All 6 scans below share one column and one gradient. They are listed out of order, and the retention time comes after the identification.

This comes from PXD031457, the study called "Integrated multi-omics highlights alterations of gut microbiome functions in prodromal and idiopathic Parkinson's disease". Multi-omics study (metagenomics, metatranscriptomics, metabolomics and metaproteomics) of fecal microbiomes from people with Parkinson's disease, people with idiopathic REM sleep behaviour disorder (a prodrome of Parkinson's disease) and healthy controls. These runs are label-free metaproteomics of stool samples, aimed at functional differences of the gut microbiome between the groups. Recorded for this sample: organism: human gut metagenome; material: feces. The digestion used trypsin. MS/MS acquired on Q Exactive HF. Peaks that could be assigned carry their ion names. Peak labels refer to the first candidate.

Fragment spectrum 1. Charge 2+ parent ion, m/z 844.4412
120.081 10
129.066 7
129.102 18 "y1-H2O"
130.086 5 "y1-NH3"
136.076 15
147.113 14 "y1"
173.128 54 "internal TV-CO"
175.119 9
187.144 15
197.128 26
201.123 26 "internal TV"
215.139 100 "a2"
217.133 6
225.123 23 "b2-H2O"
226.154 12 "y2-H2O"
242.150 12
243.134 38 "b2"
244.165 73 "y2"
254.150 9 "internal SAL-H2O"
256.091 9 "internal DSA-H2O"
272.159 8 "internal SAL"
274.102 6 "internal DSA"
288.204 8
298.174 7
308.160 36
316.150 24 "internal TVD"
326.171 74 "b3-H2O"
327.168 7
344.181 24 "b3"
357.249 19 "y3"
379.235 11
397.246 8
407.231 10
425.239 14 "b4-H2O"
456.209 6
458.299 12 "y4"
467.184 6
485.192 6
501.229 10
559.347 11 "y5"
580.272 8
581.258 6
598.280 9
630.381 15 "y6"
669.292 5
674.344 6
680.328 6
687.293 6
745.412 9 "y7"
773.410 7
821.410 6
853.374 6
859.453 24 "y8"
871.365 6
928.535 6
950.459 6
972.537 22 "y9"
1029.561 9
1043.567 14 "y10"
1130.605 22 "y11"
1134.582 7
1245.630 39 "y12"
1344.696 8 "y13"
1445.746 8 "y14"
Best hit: EITVDSALNDATTLPK
Est. probability: 99%
Not ruled out: none
Retention time: 88.6 min

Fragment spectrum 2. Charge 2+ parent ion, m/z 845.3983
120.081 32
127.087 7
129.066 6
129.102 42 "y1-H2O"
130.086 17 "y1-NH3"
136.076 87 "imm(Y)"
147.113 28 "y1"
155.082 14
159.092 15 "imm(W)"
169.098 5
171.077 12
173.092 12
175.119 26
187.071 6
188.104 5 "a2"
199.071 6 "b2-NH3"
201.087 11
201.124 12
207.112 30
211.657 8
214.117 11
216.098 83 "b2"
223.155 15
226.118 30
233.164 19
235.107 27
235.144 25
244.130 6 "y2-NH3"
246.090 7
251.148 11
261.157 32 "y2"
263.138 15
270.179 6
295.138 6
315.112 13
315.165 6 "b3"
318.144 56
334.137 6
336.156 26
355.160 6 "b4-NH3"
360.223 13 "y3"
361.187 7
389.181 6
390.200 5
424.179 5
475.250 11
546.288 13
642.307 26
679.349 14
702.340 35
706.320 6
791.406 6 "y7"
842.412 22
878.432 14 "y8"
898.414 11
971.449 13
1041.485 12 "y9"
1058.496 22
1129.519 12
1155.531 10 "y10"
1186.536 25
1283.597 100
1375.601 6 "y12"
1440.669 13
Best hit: TNVGYNYSTSGWVNK
Est. probability: 99%
Not ruled out: none
Retention time: 66.1 min

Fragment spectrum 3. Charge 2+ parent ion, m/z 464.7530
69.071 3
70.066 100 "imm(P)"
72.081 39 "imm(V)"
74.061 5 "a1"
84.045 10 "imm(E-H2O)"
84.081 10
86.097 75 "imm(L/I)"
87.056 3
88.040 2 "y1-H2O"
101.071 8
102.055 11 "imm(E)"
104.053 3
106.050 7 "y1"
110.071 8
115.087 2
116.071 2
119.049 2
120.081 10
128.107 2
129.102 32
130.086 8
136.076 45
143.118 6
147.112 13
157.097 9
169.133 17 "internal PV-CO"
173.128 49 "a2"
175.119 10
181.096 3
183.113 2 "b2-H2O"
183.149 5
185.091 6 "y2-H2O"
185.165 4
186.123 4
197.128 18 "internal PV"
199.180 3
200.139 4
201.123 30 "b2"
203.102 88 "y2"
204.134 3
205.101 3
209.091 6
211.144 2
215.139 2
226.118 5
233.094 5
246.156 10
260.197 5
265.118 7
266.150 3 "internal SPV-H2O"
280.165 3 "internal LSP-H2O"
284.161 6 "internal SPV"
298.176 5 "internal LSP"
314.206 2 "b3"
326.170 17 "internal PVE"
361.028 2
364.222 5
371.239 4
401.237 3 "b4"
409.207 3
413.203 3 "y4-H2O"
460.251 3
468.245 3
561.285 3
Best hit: TVLSPVEPS
Est. probability: 95%
Not ruled out: none
Retention time: 53.3 min

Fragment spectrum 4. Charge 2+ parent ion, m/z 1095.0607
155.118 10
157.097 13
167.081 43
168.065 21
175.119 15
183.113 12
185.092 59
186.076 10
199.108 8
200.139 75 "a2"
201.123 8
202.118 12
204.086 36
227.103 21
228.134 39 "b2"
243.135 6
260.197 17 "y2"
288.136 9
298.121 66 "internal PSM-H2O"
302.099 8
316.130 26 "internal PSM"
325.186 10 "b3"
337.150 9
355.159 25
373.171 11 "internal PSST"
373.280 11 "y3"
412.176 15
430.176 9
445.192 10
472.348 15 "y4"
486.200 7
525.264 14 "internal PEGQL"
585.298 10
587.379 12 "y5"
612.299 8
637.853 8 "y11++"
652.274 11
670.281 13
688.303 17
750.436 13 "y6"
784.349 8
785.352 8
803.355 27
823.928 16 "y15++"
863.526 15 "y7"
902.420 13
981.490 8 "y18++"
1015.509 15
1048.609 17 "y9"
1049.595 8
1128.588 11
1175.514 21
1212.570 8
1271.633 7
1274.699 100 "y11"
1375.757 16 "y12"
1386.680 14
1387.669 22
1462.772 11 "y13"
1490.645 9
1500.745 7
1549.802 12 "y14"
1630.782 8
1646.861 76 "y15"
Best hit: NIPSMPSSTPEGQLYDVLIK
Est. probability: 99%
Not ruled out: none
Retention time: 112.1 min

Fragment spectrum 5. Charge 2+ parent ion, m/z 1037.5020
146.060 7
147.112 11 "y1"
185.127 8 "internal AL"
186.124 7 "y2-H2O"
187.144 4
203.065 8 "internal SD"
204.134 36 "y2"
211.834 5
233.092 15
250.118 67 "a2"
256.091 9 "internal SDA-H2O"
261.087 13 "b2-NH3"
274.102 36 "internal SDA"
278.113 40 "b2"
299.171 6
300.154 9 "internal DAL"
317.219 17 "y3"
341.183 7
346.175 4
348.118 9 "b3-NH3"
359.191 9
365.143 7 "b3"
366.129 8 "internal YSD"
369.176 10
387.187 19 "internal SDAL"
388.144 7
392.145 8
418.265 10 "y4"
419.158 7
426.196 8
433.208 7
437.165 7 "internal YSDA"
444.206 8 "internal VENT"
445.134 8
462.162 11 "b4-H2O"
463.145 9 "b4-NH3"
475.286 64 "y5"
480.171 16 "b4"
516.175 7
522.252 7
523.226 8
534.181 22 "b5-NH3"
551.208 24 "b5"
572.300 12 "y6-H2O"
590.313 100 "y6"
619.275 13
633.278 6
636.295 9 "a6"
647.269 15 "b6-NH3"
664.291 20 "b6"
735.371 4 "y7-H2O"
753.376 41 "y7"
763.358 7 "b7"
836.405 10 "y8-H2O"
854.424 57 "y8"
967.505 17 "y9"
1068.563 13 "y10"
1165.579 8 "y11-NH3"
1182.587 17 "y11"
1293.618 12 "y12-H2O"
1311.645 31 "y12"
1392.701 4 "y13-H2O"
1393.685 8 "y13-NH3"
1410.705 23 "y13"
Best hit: NYSDALVENTITYN[Deamidated]GTIGK
Est. probability: 99%
Not ruled out: none
Retention time: 86.5 min

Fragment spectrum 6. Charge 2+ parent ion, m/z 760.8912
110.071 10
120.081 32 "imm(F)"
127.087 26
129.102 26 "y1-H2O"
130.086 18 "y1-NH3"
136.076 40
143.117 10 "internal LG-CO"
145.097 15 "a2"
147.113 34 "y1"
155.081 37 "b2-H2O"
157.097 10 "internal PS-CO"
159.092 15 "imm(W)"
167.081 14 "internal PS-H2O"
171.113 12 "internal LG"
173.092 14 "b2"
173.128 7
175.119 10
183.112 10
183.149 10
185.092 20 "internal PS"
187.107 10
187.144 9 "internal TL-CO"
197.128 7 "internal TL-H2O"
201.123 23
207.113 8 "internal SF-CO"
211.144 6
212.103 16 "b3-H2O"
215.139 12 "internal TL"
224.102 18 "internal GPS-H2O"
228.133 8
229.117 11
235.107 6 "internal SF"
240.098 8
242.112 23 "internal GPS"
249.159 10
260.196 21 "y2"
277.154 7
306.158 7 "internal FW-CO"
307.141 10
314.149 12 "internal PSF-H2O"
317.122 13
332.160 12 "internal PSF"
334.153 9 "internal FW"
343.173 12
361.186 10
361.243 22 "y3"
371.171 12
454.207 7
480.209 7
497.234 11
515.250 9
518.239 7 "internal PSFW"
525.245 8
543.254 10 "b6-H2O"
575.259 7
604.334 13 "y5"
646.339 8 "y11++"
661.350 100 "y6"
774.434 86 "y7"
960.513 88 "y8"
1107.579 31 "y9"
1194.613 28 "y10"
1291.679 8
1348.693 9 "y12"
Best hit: ATGPSFWLGNETLK
Est. probability: 99%
Not ruled out: none
Retention time: 93.5 min